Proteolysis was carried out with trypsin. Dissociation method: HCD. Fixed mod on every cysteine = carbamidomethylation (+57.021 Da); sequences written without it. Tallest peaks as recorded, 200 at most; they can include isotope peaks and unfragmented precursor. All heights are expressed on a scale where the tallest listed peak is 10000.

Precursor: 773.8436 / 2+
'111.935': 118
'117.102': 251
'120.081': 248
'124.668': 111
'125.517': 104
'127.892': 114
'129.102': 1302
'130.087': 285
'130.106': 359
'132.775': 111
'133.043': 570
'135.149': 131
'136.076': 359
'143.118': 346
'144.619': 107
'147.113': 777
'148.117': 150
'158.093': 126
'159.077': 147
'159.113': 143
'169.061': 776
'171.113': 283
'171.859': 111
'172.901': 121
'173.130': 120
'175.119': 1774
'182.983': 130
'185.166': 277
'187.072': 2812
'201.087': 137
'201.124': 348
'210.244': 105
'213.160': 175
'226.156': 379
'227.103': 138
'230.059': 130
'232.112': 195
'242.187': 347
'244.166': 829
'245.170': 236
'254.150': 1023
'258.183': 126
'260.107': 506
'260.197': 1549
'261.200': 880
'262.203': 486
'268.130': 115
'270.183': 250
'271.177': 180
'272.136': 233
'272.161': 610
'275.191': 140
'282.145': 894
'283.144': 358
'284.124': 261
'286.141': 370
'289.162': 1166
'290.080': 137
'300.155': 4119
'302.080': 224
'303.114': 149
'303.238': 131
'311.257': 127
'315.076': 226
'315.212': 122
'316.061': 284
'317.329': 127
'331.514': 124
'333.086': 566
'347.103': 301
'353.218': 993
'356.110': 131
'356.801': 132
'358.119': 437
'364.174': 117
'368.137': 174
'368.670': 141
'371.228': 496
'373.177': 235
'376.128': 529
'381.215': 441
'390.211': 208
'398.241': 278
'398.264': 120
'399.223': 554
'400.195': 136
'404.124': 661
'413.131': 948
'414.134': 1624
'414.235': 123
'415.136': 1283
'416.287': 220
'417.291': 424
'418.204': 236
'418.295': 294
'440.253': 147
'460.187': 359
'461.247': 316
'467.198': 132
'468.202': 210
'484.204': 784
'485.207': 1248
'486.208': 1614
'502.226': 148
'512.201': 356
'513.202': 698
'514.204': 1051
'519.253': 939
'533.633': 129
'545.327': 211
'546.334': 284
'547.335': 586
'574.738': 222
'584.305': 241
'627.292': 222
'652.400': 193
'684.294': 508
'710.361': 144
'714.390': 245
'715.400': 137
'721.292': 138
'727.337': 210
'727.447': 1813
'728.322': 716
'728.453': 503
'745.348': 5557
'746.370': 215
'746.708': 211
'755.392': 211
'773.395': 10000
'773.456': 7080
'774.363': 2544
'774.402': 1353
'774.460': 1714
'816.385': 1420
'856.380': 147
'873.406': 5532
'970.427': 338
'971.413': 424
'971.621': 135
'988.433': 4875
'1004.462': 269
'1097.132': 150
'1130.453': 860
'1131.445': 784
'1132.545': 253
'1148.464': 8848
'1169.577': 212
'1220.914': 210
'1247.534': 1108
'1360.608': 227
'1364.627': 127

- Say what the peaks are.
  133.043,imm C(cam)
143.118,internal GL-CO
158.093,y1-NH3
159.077,a2
169.061,b2-H2O
171.113,internal GL
175.119,y1
185.166,internal LV-CO
187.072,b2
213.160,internal LV
227.103,internal PE
232.112,internal VC-CO
260.107,internal VC
270.183,internal GLV
272.136,y2-NH3
272.161,a3
282.145,b3-H2O
289.162,y2
300.155,b3
333.086,internal CN(+0.98)G
371.228,a4
381.215,b4-H2O
399.223,b4
400.195,y3-H2O
404.124,internal CN(+0.98)GA
418.204,y3
486.208,y9-NH3(2+)
502.226,y4-NH3
519.253,y4
574.738,y10(2+)
727.337,y6-H2O
728.322,y6-NH3
745.348,y6
816.385,y7
856.380,y8-NH3
873.406,y8
970.427,y9-H2O
971.413,y9-NH3
988.433,y9
1130.453,y10-H2O
1148.464,y10
1247.534,y11
1360.608,y12

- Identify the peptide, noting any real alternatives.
    EGLVCN(+0.98)GAPETENR, near certain, 99%

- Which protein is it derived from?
  Phosphatidylinositol-3,5-bisphosphate 3-phosphatase MTMR3 (MTMR3, Q13615), residues 924 to 937.

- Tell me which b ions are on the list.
  b2, b3 and b4.

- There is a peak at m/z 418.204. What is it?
  That's y3 at m/z 418.204, in other words the last 3 residues (ENR), charge 1+.

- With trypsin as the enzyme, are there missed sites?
  No, none.